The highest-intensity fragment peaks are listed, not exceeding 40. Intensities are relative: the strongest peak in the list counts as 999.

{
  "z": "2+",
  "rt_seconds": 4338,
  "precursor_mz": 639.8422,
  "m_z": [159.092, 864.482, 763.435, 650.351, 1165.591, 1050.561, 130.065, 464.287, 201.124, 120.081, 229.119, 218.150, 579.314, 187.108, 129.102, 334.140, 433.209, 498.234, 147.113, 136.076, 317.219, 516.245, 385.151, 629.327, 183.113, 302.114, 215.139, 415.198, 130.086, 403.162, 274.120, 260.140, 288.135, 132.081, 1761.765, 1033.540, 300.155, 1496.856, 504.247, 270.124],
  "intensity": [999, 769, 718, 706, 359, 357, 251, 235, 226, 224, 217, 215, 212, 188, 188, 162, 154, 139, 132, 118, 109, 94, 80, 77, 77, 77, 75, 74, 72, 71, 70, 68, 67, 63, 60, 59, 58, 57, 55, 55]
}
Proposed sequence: IDWTIADFVAK (confident, 99%)
Modified residues: none
Elemental formula: C61H91N13O17
Mass error: +3.3 ppm
Explained intensity: 89%
Cleavages seen: 10 of 10
Order taken from the database: none
Ion assignments: imm F (120.081) | y1-H2O (129.102) | y1-NH3 (130.086) | y1 (147.113) | imm W (159.092) | a2 (201.124) | TI internal (215.139) | y2 (218.150) | b2 (229.119) | WT-CO internal (260.140) | WT-H2O internal (270.124) | DW-CO internal (274.120) | WT internal (288.135) | IAD internal (300.155) | DW internal (302.114) | y3 (317.219) | ADF internal (334.140) | DWT-H2O internal (385.151) | DWT internal (403.162) | b3 (415.198) | ADFV internal (433.209) | y4 (464.287) | b4-H2O (498.234) | b4 (516.245) | y5 (579.314) | b5 (629.327) | y6 (650.351) | y7 (763.435) | y8 (864.482) | y9-NH3 (1033.540) | y9 (1050.561) | y10 (1165.591)

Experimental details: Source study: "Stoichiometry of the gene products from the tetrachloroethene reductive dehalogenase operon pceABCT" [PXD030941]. The enzyme used for digestion was trypsin. The experiment used Orbitrap Exploris 480 as its mass spectrometer.